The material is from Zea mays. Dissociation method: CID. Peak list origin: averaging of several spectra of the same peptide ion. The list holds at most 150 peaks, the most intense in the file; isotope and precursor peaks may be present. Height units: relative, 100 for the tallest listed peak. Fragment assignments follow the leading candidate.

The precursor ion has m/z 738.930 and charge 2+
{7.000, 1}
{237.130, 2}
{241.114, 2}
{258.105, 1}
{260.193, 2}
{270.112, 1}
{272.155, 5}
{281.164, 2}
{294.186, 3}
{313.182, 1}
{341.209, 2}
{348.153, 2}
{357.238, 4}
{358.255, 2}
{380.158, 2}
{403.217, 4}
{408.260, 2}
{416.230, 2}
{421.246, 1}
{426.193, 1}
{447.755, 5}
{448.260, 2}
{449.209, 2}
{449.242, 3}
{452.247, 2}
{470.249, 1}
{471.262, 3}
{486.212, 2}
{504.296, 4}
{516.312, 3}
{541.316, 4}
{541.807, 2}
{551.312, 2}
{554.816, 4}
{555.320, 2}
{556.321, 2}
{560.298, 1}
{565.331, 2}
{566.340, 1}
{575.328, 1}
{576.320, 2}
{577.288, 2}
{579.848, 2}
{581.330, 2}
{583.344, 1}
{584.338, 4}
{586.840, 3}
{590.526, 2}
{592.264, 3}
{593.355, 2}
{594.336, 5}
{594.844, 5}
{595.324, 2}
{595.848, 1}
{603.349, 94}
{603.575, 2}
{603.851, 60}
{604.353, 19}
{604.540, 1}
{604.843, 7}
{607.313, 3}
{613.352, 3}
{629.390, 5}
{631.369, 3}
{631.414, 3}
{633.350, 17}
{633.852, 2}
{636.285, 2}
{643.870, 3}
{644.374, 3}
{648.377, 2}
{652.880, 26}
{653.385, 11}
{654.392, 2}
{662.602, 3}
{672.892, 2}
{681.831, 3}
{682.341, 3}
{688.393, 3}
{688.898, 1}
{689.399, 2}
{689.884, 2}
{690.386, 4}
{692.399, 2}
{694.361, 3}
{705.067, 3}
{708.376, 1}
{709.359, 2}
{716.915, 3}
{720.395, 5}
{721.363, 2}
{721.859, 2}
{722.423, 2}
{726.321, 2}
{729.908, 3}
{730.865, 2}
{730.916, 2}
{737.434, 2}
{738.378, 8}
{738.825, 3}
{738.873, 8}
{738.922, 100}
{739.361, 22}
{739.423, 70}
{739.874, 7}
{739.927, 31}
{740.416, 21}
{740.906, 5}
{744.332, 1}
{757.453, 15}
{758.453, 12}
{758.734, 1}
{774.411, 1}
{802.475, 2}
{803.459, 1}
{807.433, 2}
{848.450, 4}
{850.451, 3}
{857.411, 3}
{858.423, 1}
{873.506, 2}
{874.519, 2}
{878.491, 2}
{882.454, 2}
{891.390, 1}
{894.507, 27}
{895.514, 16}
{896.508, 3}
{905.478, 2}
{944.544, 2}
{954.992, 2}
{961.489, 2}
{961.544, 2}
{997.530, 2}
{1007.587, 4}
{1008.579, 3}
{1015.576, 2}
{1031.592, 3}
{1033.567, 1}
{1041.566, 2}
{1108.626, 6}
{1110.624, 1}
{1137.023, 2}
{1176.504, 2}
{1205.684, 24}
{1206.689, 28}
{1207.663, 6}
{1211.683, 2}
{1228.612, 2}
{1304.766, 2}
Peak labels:
b3: 272.16
y3: 403.22
y7^2: 447.76
y7^2+i: 448.26
internal-PTIH: 449.24
b5-H2O: 452.25
b5: 470.25
y8^2: 504.30
y4: 516.31
y9^2: 554.82
y9^2+i: 555.32
b6-H2O: 565.33
b6-H2O+i: 566.34
b6: 583.34
y10-H2O^2: 594.34
y10-NH3^2: 594.84
y10^2: 603.35
y10^2+i: 603.85
y10^2+2i: 604.35
y5: 629.39
y11-H2O^2: 643.87
y11-H2O^2+i: 644.37
y11^2: 652.88
y11^2+i: 653.39
y12^2: 688.39
y12^2+i: 688.90
y12^2+2i: 689.40
internal-PTIHQI: 690.39
a7: 692.40
b7: 720.40
p-H2O^2: 729.91
p^2: 738.92
p^2+i: 739.42
p^2+2i: 739.93
p^2+3i: 740.42
y6: 757.45
y6+i: 758.45
b8: 848.45
y7: 894.51
y7+i: 895.51
y7+2i: 896.51
b9: 961.54
y8: 1007.59
y8+i: 1008.58
y9: 1108.63
y10: 1205.68
y10+i: 1206.69
y11: 1304.77
Suggested sequence: TAVPTIHQIILDR
Estimated confidence: 99%
Modifications: none | Calculated monoisotopic mass: 1475.8460 Da | Matched intensity: 71% | Bond coverage: 10 of 12